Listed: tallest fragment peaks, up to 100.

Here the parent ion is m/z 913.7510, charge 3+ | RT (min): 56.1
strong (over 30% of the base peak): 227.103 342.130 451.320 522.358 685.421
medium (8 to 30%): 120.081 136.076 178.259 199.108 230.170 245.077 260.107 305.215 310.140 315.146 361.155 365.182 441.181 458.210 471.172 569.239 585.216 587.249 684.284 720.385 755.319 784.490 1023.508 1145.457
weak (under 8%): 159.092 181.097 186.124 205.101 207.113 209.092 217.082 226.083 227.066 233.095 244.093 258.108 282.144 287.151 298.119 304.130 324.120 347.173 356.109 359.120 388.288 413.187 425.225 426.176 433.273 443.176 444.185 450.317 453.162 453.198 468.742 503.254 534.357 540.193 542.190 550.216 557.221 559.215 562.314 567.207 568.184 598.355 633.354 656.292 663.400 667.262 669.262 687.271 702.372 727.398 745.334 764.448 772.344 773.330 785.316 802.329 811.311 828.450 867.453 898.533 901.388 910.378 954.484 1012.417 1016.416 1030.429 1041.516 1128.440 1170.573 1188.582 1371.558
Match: EPTMQWQEDPEPEDENVYAK(tmtpro)
Confidence: 99%
PTMs: a TMTpro tag on K20
Error: -1.1 ppm
Matched intensity: 70%
Cleavages seen: 12 of 19
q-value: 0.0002
Order not shown by the fragments: E1-P2, T3-Q5, P10-E11, P12-E15
Ions assigned: 451.32 [y_1 +K(tmtpro)] | 522.36 [y_2 +A] | 685.42 [y_3 +Y] | 784.49 [y_4 +V] | 898.53 [y_5 +N] | 227.10 [b_2 +EP] | 587.25 [b_5 +TMQ] | 773.33 [b_6 +W] | 901.39 [b_7 +Q] | 1030.43 [b_8 +E] | 1145.46 [b_9 +D] | 1371.56 [b_11 +PE] | 209.09 [b_2-18] | 310.14 [b_3-18] | 441.18 [b_4-18] | 569.24 [b_5-18] | 755.32 [b_6-18] | 1012.42 [b_8-18] | 1128.44 [b_9-17] | 199.11 [a_2] | 745.33 [a_6] | 205.10 [internal TM-28] | 217.08 [internal ED-28] | 226.08 [internal EN-18] | 227.07 [internal ED-18] | 233.10 [internal TM] | 244.09 [internal EN] | 245.08 [internal ED] | 258.11 [internal QE] | 260.11 [internal MQ] | 287.15 [internal QW-28] | 315.15 [internal QW] | 324.12 [internal EDP-18] | 342.13 [internal EDP] | 359.12 [internal DEN] | 361.16 [internal TMQ] | 426.18 [internal WQE-18] | 444.19 [internal WQE] | 453.20 [internal PEPE] | 458.21 [internal PTMQ] | 471.17 [internal EDPE] | 559.22 [internal WQED] | 585.22 [internal PEDEN] | 684.28 [internal PEDENV] | 772.34 [internal PTMQWQ] | 136.08 [imm Y] | 159.09 [imm W] | 305.22 [cleaved tag]

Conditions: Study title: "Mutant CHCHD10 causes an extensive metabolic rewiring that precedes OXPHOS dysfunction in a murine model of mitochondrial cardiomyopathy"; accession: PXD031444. The sample derives from Mus musculus. The peptides come from proteins digested with trypsin. Instrument used: Orbitrap Fusion Lumos. Fragmentation used: HCD.